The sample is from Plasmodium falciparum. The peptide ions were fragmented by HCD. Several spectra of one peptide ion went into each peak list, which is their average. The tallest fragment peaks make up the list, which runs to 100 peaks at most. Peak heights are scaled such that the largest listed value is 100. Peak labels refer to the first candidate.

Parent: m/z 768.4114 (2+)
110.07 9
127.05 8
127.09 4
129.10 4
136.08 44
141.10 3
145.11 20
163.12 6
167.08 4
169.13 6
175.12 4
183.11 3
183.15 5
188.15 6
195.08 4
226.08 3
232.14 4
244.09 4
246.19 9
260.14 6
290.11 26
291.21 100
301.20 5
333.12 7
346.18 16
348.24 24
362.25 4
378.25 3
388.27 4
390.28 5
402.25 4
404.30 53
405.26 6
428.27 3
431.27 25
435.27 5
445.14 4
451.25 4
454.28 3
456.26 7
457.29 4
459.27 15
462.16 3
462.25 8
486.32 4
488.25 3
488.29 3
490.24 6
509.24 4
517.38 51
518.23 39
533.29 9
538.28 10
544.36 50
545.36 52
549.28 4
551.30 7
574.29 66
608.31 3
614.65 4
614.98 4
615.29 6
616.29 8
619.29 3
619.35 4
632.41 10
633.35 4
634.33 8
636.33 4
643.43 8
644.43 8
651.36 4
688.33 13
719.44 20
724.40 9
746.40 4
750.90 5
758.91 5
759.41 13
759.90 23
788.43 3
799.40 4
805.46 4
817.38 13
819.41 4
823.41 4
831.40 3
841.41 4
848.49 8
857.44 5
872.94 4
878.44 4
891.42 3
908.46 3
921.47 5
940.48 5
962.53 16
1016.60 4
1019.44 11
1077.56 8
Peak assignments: {"cleaved tag": 145.11, "internal-NE-H2O": 226.08, "b1": 232.14, "internal-NE": 244.09, "y1": 291.21, "b2": 346.18, "y2": 404.30, "a3": 431.27, "b3": 459.27, "y3": 517.38, "b4": 574.29, "y4": 632.41, "b5": 688.33, "y5": 719.44, "p-H2O(2+)": 759.41, "p-NH3(2+)": 759.90, "b6": 817.38, "y6": 848.49, "y7": 962.53, "b8": 1019.44, "y8": 1077.56}
Top hit: (itraq4)-SNLDNESDILK(itraq4)
Assignment confidence: near certain
Modifications: an iTRAQ 4-plex tag on the N-terminus and an iTRAQ 4-plex tag on K11; Chemical formula: C59[13C]6H110N16[15N]2O24; Calculated mass: 1534.8082 Da; Cleavages seen: 10 of 10